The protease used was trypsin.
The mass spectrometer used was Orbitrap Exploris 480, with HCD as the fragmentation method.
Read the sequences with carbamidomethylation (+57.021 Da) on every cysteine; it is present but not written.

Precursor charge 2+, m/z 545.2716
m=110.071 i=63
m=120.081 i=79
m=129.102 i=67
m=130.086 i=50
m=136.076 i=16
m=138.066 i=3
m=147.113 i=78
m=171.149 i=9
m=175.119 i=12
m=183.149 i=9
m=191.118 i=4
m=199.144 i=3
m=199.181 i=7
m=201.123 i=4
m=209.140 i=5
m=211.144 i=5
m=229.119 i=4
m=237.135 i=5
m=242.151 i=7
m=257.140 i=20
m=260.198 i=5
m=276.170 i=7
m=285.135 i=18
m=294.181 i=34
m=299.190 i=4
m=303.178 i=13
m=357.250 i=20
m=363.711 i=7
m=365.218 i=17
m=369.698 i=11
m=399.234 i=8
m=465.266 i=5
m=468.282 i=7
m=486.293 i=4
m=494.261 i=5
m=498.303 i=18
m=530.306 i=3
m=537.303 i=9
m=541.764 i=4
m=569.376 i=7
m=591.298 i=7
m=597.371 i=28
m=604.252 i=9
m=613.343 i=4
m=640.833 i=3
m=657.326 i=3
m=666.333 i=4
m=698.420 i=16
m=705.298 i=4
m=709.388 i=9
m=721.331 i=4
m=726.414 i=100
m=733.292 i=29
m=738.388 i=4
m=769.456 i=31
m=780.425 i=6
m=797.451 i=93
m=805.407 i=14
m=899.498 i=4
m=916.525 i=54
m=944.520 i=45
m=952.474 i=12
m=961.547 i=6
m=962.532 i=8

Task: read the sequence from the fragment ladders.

From precursor m/z 545.2716 and charge 2+, the neutral mass comes to 1088.529 Da.

Take water plus a proton (19.018) as the start and read the y series from the C-terminus:
y1 147.113: +128.095 = K
y2 260.198: +113.085 = L/I
y3 357.250: +97.052 = P
y4 486.293: +129.043 = E
y? 805.407: +319.114 = an unread stretch
y? 952.474: +147.067 = F
Difference between MH+ and the last y ion: 137.06 = H

Reading from the N-terminal end, the b series starts at a proton (1.007):
b2 285.135: +284.128 = a gap that fits F + H (order open)
b? 604.252: +319.117 = an unread stretch
b? 733.292: +129.040 = E
Gap between the last b ion and the whole peptide (MH+, less water): 338.23 = an unread stretch

These singly charged ions give only part of the sequence: HF[gap 319.117]EPLK. Mass does not tell L from I, so L stands for either.

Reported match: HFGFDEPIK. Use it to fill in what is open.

319.117 = GFD (calculated 319.117)
The peptide's calculated mass is 1088.529 Da.

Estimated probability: 99%
Labelled peaks: 110.071 immonium H; 120.081 immonium F; 129.102 y1-H2O; 130.086 y1-NH3; 147.113 y1; 257.140 a2; 260.198 y2; 285.135 b2; 357.250 y3; 468.282 y4-H2O; 486.293 y4; 604.252 b5; 705.298 a6; 733.292 b6; 805.407 y7; 952.474 y8
Likely co-fragmented peptide: RLEVVEAFK (2+, m/z 545.82): 294.181 y2; 365.218 y3; 399.234 b3; 494.261 y4; 498.303 b4; 597.371 b5; 726.414 b6; 797.451 b7; 944.520 b8